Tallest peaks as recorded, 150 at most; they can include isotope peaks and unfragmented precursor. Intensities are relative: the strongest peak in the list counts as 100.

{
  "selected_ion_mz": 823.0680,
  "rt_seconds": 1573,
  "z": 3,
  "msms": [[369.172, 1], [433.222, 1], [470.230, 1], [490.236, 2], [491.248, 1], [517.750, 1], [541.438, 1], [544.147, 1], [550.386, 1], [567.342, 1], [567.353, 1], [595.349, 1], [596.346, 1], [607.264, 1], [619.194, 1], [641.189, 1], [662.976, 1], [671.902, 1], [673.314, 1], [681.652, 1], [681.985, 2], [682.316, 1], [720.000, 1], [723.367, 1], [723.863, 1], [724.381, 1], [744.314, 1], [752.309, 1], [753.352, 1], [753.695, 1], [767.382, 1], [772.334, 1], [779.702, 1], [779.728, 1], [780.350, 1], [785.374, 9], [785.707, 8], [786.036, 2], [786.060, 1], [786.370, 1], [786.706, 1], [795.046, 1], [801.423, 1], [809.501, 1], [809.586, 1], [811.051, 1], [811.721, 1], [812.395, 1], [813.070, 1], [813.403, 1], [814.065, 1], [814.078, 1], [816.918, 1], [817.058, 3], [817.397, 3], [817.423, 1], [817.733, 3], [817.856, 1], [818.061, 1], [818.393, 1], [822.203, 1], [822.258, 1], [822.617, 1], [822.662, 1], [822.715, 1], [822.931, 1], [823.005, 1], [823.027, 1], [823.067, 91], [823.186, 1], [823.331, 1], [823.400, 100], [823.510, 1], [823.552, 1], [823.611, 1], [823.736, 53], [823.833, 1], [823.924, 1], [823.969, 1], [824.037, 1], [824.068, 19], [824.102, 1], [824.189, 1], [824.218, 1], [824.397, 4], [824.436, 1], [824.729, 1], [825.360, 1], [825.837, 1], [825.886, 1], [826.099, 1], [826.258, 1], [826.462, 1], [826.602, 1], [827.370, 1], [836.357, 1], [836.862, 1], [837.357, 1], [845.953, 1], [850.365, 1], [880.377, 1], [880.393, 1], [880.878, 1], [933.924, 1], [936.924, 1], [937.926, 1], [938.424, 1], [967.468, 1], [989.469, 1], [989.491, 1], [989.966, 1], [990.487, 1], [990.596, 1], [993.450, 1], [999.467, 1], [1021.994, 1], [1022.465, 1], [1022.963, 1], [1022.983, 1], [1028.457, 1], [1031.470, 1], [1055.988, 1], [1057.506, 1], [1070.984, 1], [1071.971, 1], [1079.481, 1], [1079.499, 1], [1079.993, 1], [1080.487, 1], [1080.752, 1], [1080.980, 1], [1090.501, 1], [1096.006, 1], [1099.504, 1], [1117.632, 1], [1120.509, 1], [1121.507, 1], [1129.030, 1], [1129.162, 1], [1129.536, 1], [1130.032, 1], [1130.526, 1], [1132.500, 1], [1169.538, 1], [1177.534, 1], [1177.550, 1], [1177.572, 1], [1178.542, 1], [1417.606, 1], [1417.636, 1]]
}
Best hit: not identified

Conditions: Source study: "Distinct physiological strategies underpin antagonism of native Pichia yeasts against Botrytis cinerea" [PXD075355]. Organisms in this study: Pichia kudriavzevii and Pichia kluyveri. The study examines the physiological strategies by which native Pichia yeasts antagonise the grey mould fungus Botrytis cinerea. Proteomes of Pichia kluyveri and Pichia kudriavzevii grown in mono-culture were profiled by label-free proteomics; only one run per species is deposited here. Sample conditions: material: cells from culture; treatment: mono-culture. Protein digestion was performed with trypsin. Measured on timsTOF Pro.